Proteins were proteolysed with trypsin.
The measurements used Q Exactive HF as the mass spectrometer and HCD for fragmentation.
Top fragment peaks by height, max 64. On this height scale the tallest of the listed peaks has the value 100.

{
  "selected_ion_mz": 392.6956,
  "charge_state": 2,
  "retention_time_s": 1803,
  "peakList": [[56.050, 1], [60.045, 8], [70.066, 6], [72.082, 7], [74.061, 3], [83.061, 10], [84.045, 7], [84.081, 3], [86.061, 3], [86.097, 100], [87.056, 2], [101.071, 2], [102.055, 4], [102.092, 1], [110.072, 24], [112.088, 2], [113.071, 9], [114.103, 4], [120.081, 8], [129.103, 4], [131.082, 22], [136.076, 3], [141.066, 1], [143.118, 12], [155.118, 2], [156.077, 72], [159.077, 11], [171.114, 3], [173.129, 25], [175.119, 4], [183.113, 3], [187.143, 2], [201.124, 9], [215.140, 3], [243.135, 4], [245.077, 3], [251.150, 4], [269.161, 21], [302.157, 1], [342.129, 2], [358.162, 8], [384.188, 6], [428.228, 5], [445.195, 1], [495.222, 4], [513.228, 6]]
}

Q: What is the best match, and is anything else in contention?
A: ASLEDIH
Probability correct: 98%

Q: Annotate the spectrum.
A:
60.045 → immonium S
84.045 → immonium E-H2O
86.097 → immonium L/I
102.055 → immonium E
110.072 → immonium H
131.082 → a2
141.066 → b2-H2O
156.077 → y1
159.077 → b2
173.129 → internal SL-CO
183.113 → internal SL-H2O
201.124 → internal SL
215.140 → internal LE-CO
243.135 → internal LE
245.077 → internal ED
251.150 → y2-H2O
269.161 → y2
358.162 → internal LED
384.188 → y3
445.195 → internal SLED
495.222 → y4-H2O
513.228 → y4

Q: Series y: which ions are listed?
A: y1, y2, y3 and y4.

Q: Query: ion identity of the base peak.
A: Identity of m/z 86.097: immonium L/I - the immonium ion of leucine or isoleucine.

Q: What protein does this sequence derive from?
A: (thale cress) hypothetical protein (AT9943_LOCUS9247, A0A7G2EGW6), residues 432 to 438 (other genes whose proteins hold it: 5).

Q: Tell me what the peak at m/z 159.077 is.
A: m/z 159.077 is due to b2, that is, the first 2 residues (AS), charge 1+.